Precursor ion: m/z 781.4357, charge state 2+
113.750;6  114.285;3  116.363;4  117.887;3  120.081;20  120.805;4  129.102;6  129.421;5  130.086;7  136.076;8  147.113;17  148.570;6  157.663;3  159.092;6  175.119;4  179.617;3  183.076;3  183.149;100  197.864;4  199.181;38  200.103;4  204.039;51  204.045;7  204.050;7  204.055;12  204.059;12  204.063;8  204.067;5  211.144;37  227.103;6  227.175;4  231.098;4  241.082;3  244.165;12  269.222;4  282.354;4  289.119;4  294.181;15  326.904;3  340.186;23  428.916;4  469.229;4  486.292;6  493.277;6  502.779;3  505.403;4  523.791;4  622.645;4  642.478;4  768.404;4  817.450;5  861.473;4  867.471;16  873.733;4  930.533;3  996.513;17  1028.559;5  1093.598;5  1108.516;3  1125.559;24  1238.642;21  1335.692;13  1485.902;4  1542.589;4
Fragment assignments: {"y1": 147.113, "y2": 294.181, "y4": 493.277, "y7": 867.471, "y8": 996.513, "y9": 1125.559, "y10": 1238.642, "y11": 1335.692, "b2": 227.175, "y1-H2O": 129.102, "y1-NH3": 130.086, "a2": 199.181, "internal PLE": 340.186, "Imm-F": 120.081}
Best match: ILPLEENFLAQFK
Confidence in the match: high, 99%
Formula: C75H116N16O20; Calculated mass: 1560.8552 Da; Error: +1.1 ppm; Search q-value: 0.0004; Measured neutral mass: 1560.857 Da
Another precursor seems to contribute: EEPIYIVTELMPK (2+, m/z 781.41): y2 244.165, b4 469.229, y7 817.450, y8 930.533, y9 1093.598

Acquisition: Cleaved with trypsin. Spectra from Q Exactive.